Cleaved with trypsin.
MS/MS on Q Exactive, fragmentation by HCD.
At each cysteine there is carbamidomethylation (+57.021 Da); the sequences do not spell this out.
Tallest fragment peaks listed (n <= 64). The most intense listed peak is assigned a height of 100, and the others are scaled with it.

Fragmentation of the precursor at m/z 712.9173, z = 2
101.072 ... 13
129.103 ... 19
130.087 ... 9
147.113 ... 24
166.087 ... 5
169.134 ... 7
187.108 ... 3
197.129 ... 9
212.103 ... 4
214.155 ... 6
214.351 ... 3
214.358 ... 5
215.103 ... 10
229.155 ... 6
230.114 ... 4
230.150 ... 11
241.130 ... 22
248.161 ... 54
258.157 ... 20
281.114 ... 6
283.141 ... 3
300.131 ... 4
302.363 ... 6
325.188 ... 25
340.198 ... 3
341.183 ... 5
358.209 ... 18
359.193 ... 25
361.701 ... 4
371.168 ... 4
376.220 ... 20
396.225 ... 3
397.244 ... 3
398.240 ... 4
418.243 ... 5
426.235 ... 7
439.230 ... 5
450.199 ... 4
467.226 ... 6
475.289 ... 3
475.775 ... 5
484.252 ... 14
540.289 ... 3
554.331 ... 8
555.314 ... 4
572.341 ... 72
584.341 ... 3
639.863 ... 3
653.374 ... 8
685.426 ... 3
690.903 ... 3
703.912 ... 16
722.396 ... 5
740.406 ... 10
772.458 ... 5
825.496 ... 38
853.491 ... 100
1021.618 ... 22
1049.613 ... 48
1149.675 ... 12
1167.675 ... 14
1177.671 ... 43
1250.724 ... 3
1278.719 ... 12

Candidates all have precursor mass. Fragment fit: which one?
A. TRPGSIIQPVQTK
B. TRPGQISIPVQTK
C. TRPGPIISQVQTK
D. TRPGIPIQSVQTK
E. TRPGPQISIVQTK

The answer is TRPGQISIPVQTK, option B. The matched b and y ions number 14 for A, 19 for B, 12 for C, 12 for D and 12 for E.

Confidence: secure, 99%
Ion assignments: {"101.072": "imm Q", "129.103": "y1-H2O", "130.087": "y1-NH3", "147.113": "y1", "169.134": "int. PV-CO", "197.129": "int. PV", "212.103": "int. QT-H2O", "230.114": "int. QT", "230.150": "y2-H2O", "241.130": "b2-NH3", "248.161": "y2", "258.157": "b2", "283.141": "int. PGQ", "325.188": "int. PVQ", "358.209": "y3-H2O", "359.193": "y3-NH3", "361.701": "b7-H2O++", "376.220": "y3", "396.225": "int. PGQI", "397.244": "int. SIPV", "418.243": "b8-H2O++", "426.235": "int. PVQT", "475.289": "y4", "475.775": "b9++", "540.289": "b5", "554.331": "y5-H2O", "555.314": "y5-NH3", "572.341": "y5", "584.341": "y11++", "639.863": "b12++", "653.374": "b6", "685.426": "y6", "703.912": "parent-H2O++", "722.396": "b7-H2O", "740.406": "b7", "772.458": "y7", "825.496": "a8", "853.491": "b8", "1021.618": "a10", "1049.613": "b10", "1149.675": "y11-H2O", "1167.675": "y11", "1177.671": "b11", "1250.724": "a12", "1278.719": "b12"}